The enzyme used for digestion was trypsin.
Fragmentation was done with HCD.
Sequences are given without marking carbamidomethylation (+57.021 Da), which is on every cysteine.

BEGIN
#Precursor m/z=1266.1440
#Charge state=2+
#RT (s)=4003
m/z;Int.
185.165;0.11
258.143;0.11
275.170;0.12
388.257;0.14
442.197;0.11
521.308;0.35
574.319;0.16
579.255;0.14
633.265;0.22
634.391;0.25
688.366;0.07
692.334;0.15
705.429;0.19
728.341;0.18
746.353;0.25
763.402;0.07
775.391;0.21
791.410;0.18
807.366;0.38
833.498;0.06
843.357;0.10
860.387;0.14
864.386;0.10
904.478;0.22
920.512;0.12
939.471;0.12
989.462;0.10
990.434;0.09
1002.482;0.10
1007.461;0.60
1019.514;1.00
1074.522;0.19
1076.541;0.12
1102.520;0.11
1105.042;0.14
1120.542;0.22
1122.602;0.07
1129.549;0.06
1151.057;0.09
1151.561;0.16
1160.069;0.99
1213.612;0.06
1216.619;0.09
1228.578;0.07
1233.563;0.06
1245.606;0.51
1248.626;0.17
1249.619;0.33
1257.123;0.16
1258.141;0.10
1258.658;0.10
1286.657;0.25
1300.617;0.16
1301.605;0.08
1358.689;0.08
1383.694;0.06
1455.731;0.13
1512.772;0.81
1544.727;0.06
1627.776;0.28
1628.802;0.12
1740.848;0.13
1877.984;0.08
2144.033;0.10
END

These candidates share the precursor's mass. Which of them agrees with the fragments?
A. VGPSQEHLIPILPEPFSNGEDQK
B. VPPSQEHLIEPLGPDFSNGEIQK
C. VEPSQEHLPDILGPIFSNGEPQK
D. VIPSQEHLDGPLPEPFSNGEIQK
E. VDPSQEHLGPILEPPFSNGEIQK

It's D: VIPSQEHLDGPLPEPFSNGEIQK.

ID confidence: 0.99
Peak annotations:
- a2, 185.17
- y2-NH3, 258.14
- y2, 275.17
- y3, 388.26
- y5, 574.32
- PSQEH internal, 579.26
- y6, 688.37
- PSQEHL internal, 692.33
- y7, 775.39
- b7, 791.41
- b8, 904.48
- y17^2, 939.47
- b9-NH3, 1002.48
- b9, 1019.51
- b10, 1076.54
- y20-H2O^2, 1102.52
- b21-NH3^2, 1120.54
- y21-H2O^2, 1151.06
- y21-NH3^2, 1151.56
- y21^2, 1160.07
- y22^2, 1216.62
- y11-NH3, 1228.58
- y11, 1245.61
- prec-H2O^2, 1257.12
- b12, 1286.66
- y12, 1358.69
- y13, 1455.73
- b14, 1512.77
- y15, 1627.78
- y16, 1740.85
- b20, 2144.03